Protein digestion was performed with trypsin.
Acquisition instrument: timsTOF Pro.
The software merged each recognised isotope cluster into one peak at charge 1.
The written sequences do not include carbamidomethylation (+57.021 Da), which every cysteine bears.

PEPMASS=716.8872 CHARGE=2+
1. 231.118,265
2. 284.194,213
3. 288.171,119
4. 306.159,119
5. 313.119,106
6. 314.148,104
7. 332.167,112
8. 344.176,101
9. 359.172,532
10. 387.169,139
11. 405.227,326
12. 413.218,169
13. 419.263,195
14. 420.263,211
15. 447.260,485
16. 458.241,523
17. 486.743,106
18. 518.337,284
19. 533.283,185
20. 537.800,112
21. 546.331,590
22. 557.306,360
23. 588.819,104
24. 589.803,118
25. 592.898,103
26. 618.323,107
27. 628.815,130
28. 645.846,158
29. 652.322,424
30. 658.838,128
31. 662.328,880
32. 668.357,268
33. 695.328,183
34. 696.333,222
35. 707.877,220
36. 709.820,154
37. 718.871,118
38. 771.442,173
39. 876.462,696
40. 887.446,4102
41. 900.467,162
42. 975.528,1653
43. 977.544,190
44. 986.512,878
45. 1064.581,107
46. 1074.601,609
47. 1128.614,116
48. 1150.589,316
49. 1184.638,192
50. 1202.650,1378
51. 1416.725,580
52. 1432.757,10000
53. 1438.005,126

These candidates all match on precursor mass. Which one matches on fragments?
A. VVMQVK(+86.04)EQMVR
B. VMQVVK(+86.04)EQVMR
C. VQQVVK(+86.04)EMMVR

B, that is, VMQVVK(+86.04)EQVMR.

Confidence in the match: 90%
Interpreted peaks:
231.118	b(2)
306.159	y(2)
359.172	b(3)
405.227	y(3)
458.241	b(4)
533.283	y(4)
537.800	y(8) 2+
557.306	b(5)
658.838	y(10)-NH3 2+
662.328	y(5)
707.877	precursor-H2O 2+
771.442	b(6)
876.462	y(6)
975.528	y(7)
1074.601	y(8)
1184.638	y(9)-H2O
1202.650	y(9)
1432.757	precursor